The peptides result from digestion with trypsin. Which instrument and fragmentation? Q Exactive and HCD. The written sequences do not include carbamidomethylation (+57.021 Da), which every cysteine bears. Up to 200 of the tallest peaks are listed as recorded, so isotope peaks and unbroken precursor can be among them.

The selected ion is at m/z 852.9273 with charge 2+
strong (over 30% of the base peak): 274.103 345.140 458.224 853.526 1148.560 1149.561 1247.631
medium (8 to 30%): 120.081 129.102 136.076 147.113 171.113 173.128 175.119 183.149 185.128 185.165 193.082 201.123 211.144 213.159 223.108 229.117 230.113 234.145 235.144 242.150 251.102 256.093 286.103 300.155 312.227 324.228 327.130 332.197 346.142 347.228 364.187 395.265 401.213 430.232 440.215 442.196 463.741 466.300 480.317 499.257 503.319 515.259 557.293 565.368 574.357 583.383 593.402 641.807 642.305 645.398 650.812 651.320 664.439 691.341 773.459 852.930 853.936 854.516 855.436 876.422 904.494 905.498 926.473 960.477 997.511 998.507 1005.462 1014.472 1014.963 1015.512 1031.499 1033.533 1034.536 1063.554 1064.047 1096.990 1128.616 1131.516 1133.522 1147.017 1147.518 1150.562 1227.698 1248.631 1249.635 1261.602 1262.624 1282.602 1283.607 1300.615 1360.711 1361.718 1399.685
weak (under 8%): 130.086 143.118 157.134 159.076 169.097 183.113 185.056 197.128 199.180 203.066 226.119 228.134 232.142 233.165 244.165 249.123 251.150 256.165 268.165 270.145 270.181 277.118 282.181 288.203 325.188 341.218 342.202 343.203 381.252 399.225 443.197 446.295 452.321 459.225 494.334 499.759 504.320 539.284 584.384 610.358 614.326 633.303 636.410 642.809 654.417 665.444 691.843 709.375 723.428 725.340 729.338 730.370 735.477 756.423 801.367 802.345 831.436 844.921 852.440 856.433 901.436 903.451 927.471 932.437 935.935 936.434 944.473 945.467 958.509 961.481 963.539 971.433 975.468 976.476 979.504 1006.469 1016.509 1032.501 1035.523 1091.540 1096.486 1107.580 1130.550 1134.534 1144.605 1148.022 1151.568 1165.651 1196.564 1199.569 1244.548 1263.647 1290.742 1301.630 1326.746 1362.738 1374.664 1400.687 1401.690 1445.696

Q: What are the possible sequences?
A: DSAALVDEMQAAGVISK (high)

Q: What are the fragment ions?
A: b4 = 345.140, y11 = 1148.560, y12 = 1247.631, b5 = 458.224, b3 = 274.103, y11 13C = 1149.561, y12 13C = 1248.631, b3-H2O = 256.093, y2 = 234.145, y3 = 347.228, y5 = 503.319, y13 = 1360.711, y9 = 904.494, y7 = 645.398, y11 13C2 = 1150.562, y10 = 1033.533, y1-H2O = 129.102, y6 = 574.357, b5-H2O = 440.215, y12 13C2 = 1249.635, y13 13C = 1361.718, y8 = 773.459, a5 = 430.232, b6 = 557.293, precursor++ = 852.930, y1 = 147.113, b4-H2O = 327.130, b4 13C = 346.142, y9 13C = 905.498, y10 13C = 1034.536, int. SAA = 230.113, b2-H2O = 185.056, y1-NH3 = 130.086, b5 13C = 459.225, b2 = 203.066, b6-H2O = 539.284, y4 = 446.295, int. AGV = 228.134, b8 = 801.367, y5 13C = 504.320, int. AAL = 256.165, y11 13C3 = 1151.568, int. GVI = 270.181, y11-H2O = 1130.550, int. AGVI = 341.218, y8-NH3 = 756.423, int. ALVD = 399.225
Another precursor seems to contribute: IAFLQQEFDVNPER [z=2] - y1 = 175.119, b2 = 185.128, b3 = 332.197, y3 = 401.213, y4 = 515.259, y5 = 614.326, y7 = 876.422, y8 = 1005.462, y9 = 1133.522, y11 = 1374.664